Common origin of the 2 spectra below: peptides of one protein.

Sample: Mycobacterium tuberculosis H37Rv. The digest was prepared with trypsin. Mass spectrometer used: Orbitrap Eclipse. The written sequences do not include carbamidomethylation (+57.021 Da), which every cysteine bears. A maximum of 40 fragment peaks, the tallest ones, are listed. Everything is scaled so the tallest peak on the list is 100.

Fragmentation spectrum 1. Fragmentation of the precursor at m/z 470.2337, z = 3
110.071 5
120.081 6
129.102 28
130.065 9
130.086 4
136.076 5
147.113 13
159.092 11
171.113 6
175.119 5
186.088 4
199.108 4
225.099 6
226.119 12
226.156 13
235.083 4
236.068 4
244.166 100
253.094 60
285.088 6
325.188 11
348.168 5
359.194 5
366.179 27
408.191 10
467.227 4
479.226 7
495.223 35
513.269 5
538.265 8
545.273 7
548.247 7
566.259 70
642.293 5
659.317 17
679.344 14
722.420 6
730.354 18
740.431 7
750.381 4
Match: DHIEAIANWDPK
Assignment confidence: 99%
Peak labels: 244.166 = y2; 566.259 = b5; 253.094 = b2; 495.223 = b4; 129.102 = y1-H2O; 366.179 = b3; 730.354 = y6; 659.317 = y5; 679.344 = b6; 226.156 = y2-H2O; 147.113 = y1; 159.092 = W immonium; 538.265 = a5; 545.273 = y4; 548.247 = b5-H2O; 225.099 = a2; 359.194 = y3; 110.071 = H immonium; 348.168 = b3-H2O; 642.293 = y5-NH3; 186.088 = AN internal; 130.086 = y1-NH3; 235.083 = b2-H2O; 750.381 = b7; 467.227 = a4

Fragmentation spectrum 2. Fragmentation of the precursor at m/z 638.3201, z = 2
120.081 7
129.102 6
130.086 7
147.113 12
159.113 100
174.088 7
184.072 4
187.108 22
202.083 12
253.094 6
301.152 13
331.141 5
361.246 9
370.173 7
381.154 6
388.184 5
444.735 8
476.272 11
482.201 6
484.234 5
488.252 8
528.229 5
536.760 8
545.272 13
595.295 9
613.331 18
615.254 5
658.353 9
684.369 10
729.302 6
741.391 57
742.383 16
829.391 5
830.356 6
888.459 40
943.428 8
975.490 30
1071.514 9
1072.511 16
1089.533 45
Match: SVNSFGAHDTLK
Assignment confidence: 99%
Peak labels: 159.113 = a2; 741.391 = y7; 1089.533 = y10; 888.459 = y8; 975.490 = y9; 187.108 = b2; 613.331 = y5; 1072.511 = y10-NH3; 301.152 = b3; 545.272 = y10++; 202.083 = NS internal; 147.113 = y1; 476.272 = y4; 684.369 = y6; 361.246 = y3; 1071.514 = y10-H2O; 444.735 = y8++; 536.760 = y10-NH3++; 488.252 = y9++; 130.086 = y1-NH3; 174.088 = NS-CO internal; 120.081 = F immonium; 370.173 = b4-H2O; 129.102 = y1-H2O; 381.154 = GAHD internal; 253.094 = HD internal; 388.184 = b4; 184.072 = NS-H2O internal

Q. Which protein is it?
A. Aconitate hydratase A (acn, O53166).

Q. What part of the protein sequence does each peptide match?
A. SVNSFGAHDTLK (5-16), DHIEAIANWDPK (59-70).

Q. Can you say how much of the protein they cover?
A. 3% (24 of 943 residues).